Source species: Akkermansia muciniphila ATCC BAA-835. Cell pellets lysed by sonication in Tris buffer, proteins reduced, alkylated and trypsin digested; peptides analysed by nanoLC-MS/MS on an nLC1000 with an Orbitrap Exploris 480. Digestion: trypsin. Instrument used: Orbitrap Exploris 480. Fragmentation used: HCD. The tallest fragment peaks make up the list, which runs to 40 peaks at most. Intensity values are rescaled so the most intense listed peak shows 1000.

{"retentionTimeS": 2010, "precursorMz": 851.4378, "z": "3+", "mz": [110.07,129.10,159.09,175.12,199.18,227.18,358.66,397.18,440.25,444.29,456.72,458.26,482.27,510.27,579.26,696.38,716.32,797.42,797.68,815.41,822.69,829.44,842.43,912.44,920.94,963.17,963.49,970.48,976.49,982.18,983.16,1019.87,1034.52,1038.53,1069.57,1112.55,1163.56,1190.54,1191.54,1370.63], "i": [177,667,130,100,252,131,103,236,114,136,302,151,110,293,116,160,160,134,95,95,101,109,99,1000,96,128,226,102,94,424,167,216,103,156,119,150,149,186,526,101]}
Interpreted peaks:
110.07: Imm-H
159.09: Imm-W
175.12: y1
199.18: a2
227.18: b2
358.66: y5 2+
456.72: y7 2+
579.26: y4
716.32: y5
912.44: y7
920.94: y15 2+
970.48: y16 2+
1034.52: y17 2+
1069.57: b9
1112.55: y9
1163.56: y19 2+
1370.63: y11
Proposed peptides: {"LIEEKVNGWIEESLPVHC[Propionamide]TER": "70%", "anything else": "30%"}
Precursor neutral mass: 2551.292 Da